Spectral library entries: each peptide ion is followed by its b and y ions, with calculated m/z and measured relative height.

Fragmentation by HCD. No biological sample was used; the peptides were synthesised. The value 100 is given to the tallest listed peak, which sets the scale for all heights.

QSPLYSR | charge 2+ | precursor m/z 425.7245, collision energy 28
175.119,5.0% "y(1)"
216.098,11.0% "b(2)"
262.151,21.0% "y(2)"
318.179,72.0% "y(5)(2+)"
361.695,2.0% "y(6)(2+)"
425.214,54.0% "y(3)"
538.298,20.0% "y(4)"
635.351,100.0% "y(5)"
722.383,6.0% "y(6)"

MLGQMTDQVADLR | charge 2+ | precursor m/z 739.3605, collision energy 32
175.119,15.0% "y(1)"
245.132,42.0% "b(2)"
288.203,100.0% "y(2)"
302.153,11.0% "b(3)"
403.230,13.0% "y(3)"
430.212,16.0% "b(4)"
474.267,23.0% "y(4)"
524.758,2.0% "y(9)(2+)"
561.252,4.0% "b(5)"
573.336,18.0% "y(5)"
588.788,1.0% "y(10)(2+)"
617.298,2.0% "y(11)(2+)"
673.840,2.0% "y(12)(2+)"
701.394,33.0% "y(6)"
816.421,35.0% "y(7)"
917.469,79.0% "y(8)"
1048.509,72.0% "y(9)"
1176.568,7.0% "y(10)"
1233.589,67.0% "y(11)"
1346.673,4.0% "y(12)"

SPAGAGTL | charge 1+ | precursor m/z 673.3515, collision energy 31
185.092,46.0% "b(2)"
233.150,16.0% "y(2)"
256.129,46.0% "b(3)"
313.151,84.0% "b(4)"
384.188,100.0% "b(5)"
418.230,17.0% "y(5)"
441.209,29.0% "b(6)"
542.257,34.0% "b(7)"
586.320,30.0% "y(7)"

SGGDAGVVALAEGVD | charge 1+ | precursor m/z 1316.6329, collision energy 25
317.109,2.0% "b(4)"
388.146,4.0% "b(5)"
419.177,5.0% "y(4)"
445.168,5.0% "b(6)"
490.214,7.0% "y(5)"
544.236,48.0% "b(7)"
603.298,10.0% "y(6)"
643.305,61.0% "b(8)"
674.336,27.0% "y(7)"
714.342,93.0% "b(9)"
773.404,23.0% "y(8)"
827.426,100.0% "b(10)"
898.463,82.0% "b(11)"
929.494,2.0% "y(10)"
1027.505,61.0% "b(12)"
1084.527,54.0% "b(13)"
1183.595,49.0% "b(14)"

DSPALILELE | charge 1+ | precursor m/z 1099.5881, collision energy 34
148.060,4.0% "y(1)"
203.066,2.0% "b(2)"
261.145,10.0% "y(2)"
300.119,6.0% "b(3)"
371.156,71.0% "b(4)"
390.187,2.0% "y(3)"
484.240,100.0% "b(5)"
503.271,2.0% "y(4)"
597.324,52.0% "b(6)"
616.355,1.0% "y(5)"
710.408,17.0% "b(7)"
839.451,15.0% "b(8)"
897.529,1.0% "y(8)"
952.535,2.0% "b(9)"

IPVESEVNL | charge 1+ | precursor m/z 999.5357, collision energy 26
211.144,6.0% "b(2)"
246.145,4.0% "y(2)"
310.213,6.0% "b(3)"
345.213,3.0% "y(3)"
439.255,26.0% "b(4)"
526.287,16.0% "b(5)"
561.288,3.0% "y(5)"
655.330,75.0% "b(6)"
690.330,8.0% "y(6)"
754.398,100.0% "b(7)"
789.399,2.0% "y(7)"
868.441,46.0% "b(8)"
886.452,24.0% "y(8)"

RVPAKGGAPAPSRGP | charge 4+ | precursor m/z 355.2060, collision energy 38
116.071,8.0% "y(1)"
173.092,16.0% "y(2)"
208.616,1.0% "y(4)(2+)"
256.177,31.0% "b(2)"
257.143,22.0% "y(5)(2+)"
276.684,2.0% "b(5)(2+)"
305.195,3.0% "b(6)(2+)"
329.193,7.0% "y(3)"
333.706,10.0% "b(7)(2+)"
341.188,13.0% "y(7)(2+)"
353.230,2.0% "b(3)"
369.224,26.0% "b(8)(2+)"
416.225,75.0% "y(4)"
417.751,2.0% "b(9)(2+)"
424.267,40.0% "b(4)"
513.278,100.0% "y(5)"
552.362,22.0% "b(5)"
584.315,3.0% "y(6)"
609.383,3.0% "b(6)"
666.405,2.0% "b(7)"
737.442,4.0% "b(8)"

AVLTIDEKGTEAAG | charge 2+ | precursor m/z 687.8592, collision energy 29
147.076,28.0% "y(2)"
171.113,100.0% "b(2)"
218.114,10.0% "y(3)"
284.197,41.0% "b(3)"
385.245,35.0% "b(4)"
498.329,5.0% "b(5)"
546.264,2.0% "y(11)(2+)"
579.306,11.0% "b(11)(2+)"
602.806,2.0% "y(12)(2+)"
613.356,5.0% "b(6)"
614.825,6.0% "b(12)(2+)"
633.320,10.0% "y(7)"
650.343,3.0% "b(13)(2+)"
762.363,16.0% "y(8)"
870.493,2.0% "b(8)"
877.390,60.0% "y(9)"
990.474,39.0% "y(10)"
1028.562,3.0% "b(10)"
1091.521,54.0% "y(11)"
1157.605,12.0% "b(11)"
1204.606,26.0% "y(12)"
1228.642,6.0% "b(12)"

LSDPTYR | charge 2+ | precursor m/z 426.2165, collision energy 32
175.119,6.0% "y(1)"
201.123,6.0% "b(2)"
268.645,8.0% "y(4)(2+)"
338.182,3.0% "y(2)"
439.230,6.0% "y(3)"
536.283,100.0% "y(4)"
651.310,13.0% "y(5)"
738.342,23.0% "y(6)"

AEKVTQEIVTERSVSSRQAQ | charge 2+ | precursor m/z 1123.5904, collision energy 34
428.250,50.0% "b(4)"
730.894,50.0% "y(13)(2+)"
862.438,50.0% "y(8)"
951.008,50.0% "b(17)(2+)"
1015.037,50.0% "b(18)(2+)"
1018.539,25.0% "y(9)"
1023.551,100.0% "y(18)(2+)"
1050.556,50.0% "b(19)(2+)"